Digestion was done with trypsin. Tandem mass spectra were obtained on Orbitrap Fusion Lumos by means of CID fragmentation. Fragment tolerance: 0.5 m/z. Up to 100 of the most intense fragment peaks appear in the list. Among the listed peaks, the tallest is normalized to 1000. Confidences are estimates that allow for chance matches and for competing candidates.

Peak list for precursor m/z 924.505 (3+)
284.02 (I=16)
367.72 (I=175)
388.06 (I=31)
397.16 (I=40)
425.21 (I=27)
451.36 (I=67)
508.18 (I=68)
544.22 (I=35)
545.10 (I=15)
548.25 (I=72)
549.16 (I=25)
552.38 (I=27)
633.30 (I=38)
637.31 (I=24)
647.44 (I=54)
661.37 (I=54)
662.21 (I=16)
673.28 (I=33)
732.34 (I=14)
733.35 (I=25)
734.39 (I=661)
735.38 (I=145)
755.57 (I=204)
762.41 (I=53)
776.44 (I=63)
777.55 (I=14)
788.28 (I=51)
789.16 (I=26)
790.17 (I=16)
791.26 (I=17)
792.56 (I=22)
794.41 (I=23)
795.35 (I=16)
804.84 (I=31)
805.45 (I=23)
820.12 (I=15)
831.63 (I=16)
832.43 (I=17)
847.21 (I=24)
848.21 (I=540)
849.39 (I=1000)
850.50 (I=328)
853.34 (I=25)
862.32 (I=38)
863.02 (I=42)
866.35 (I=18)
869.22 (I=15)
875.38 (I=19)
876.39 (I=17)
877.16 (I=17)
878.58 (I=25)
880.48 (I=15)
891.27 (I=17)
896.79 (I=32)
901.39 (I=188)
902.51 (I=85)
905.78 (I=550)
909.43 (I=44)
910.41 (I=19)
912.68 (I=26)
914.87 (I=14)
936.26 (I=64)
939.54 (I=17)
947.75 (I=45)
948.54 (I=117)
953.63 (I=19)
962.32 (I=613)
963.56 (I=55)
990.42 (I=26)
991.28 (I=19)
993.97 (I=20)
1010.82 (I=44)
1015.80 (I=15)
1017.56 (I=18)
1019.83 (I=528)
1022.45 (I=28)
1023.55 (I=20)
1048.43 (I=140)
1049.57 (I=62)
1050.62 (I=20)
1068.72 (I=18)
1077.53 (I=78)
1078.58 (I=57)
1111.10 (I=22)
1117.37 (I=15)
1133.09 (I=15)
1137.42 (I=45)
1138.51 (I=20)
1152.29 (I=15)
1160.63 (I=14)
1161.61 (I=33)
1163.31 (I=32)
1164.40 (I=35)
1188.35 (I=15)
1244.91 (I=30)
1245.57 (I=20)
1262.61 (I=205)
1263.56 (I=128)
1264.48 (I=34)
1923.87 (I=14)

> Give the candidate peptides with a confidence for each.
(+42.01)-AGILFEDIFDVK(+304.21)DIDPEGK(+304.21)
Confidence: firm

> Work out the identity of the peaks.
508.18: y2, 637.31: y3, 734.39: y4, 367.72: y4^2, 849.39: y5, 425.21: y5^2, 1077.53: y7, 755.57: y8^2, 804.84: y9^2, 1244.91: y16^2, 397.16: b4, 544.22: b5, 673.28: b6, 788.28: b7, 901.39: b8, 1048.43: b9, 1262.61: b11, 848.21: b12^2, 905.78: b13^2, 1019.83: b15^2, 962.32: b14^2 or y6, 545.10: b5+i, 735.38: y4+i, 789.16: b7+i, 850.50: y5+i, 902.51: b8+i, 1049.57: b9+i, 1078.58: y7+i, 1263.56: b11+i

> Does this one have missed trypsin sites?
The sequence shows 1: after K12.

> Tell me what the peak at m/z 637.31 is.
m/z 637.31, ion y3, the last 3 residues (EGK), charge 1+.